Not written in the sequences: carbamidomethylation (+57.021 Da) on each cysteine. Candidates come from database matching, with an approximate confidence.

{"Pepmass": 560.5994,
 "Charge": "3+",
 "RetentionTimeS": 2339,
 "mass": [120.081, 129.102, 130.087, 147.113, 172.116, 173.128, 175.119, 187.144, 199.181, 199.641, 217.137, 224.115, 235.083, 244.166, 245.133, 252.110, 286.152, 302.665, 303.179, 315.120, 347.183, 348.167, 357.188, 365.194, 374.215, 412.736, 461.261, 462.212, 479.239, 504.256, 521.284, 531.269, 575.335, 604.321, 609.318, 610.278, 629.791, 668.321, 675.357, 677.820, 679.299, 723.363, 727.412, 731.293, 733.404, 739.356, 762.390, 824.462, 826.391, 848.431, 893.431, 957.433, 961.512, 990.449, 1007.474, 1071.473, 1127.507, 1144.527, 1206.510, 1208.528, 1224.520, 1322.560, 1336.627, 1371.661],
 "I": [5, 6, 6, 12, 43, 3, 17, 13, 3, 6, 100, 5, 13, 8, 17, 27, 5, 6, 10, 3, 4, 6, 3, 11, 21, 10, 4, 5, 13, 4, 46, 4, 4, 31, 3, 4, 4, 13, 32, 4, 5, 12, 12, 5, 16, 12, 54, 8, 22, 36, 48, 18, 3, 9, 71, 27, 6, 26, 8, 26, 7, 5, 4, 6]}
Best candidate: MIINHNMSAM[+15.9949]FAQR
Assignment confidence: 99%
PTMs: oxidation on M10
Molecular formula: C70H114N22O20S3
Calculated monoisotopic mass: 1678.7742 Da
Precursor mass error: +1.3 ppm
Share of listed intensity explained: 67%
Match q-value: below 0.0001
Observed mass: 1678.776 Da
Order not shown by the fragments: M1-I2, I3-N4
Peak assignments:
217.137 a2
1007.474 y9-64
762.390 y7-64
893.431 y8-64
521.284 y4
675.357 y6-64
604.321 y5-64
1071.473 y9
1144.527 y10-64
1208.528 y10
826.391 y7
374.215 y3
957.433 y8
245.133 b2
175.119 y1
479.239 internal INHN
668.321 y5
723.363 b6
739.356 y6
365.194 internal INH
303.179 y2
1371.661 y12-64
462.212 b8-18(2+)
120.081 imm. F
286.152 y2-17
504.256 y4-17
609.318 b5
357.188 y3-17

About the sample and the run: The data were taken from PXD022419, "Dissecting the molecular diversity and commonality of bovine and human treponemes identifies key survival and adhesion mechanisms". Comparative genomics of bovine digital dermatitis treponemes, human treponemes and a bovine gastrointestinal treponeme, supported by shotgun proteomics of the sequenced strains grown in routine culture. Proteomes were used to confirm expression of genes unique to bovine strains, such as the phosphate utilisation cluster and the mannuronic acid sugar pathway. Conditions of this sample: organism: Treponema phagedenis; material: cell pellet. The peptides come from proteins digested with trypsin. What were the spectra measured on? Q Exactive.